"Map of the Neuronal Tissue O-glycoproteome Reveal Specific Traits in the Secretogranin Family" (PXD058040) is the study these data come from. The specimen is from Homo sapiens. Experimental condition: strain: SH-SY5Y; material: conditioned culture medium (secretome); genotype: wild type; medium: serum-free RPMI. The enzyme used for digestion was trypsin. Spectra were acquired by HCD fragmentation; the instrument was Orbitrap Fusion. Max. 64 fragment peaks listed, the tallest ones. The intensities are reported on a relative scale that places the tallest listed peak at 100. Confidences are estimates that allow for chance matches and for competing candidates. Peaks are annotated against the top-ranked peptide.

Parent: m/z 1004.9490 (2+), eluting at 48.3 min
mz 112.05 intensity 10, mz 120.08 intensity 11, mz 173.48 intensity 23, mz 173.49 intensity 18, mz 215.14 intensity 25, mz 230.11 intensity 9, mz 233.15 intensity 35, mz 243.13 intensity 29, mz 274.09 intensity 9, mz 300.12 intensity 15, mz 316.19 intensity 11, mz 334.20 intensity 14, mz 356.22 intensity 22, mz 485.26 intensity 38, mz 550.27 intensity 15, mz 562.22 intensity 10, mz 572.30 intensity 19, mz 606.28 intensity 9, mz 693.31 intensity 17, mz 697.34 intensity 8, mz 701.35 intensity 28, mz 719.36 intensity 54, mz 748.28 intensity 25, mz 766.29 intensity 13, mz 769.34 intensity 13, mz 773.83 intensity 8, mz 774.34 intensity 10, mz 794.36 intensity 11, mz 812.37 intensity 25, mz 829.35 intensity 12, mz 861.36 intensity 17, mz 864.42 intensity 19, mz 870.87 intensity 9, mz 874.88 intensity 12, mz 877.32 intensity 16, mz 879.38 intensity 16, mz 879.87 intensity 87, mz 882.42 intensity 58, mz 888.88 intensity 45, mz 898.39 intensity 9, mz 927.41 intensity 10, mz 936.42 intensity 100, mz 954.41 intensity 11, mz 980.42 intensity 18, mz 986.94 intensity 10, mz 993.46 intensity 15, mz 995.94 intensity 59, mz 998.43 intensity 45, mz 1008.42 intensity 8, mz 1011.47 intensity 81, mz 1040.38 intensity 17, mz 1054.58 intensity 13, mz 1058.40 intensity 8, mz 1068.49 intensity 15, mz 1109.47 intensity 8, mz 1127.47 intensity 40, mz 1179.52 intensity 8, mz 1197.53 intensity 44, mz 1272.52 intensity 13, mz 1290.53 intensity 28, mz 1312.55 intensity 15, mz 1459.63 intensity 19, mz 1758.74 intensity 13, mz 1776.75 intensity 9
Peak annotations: 233.15: y2; 334.20: y3; 550.27: y5; 697.34: y6; 812.37: y7; 998.43: y9; 1127.47: y10; 1290.53: y11; 243.13: b2; 356.22: b3; 485.26: b4; 572.30: b5; 719.36: b6; 882.42: b7; 1011.47: b8; 1068.49: b9; 1197.53: b10; 1312.55: b11; 1459.63: b12; 1776.75: b15; 316.19: y3-H2O; 794.36: y7-H2O; 980.42: y9-H2O; 1109.47: y10-H2O; 1272.52: y11-H2O; 701.35: b6-H2O; 864.42: b7-H2O; 993.46: b8-H2O; 1179.52: b10-H2O; 1758.74: b15-H2O; 215.14: a2; 995.94: prec-H2O 2+; 120.08: imm(F)
Top candidate: IEIESFYEGEDFSETLT (prob. 0.99)
Chemical formula: C90H129N17O35 | Calculated mass: 2007.8837 Da | Intensity explained: 59% | Source protein: Endoplasmic reticulum chaperone BiP (HSPA5, P11021) | Organism: Homo sapiens | Specificity: one end was not made by the enzyme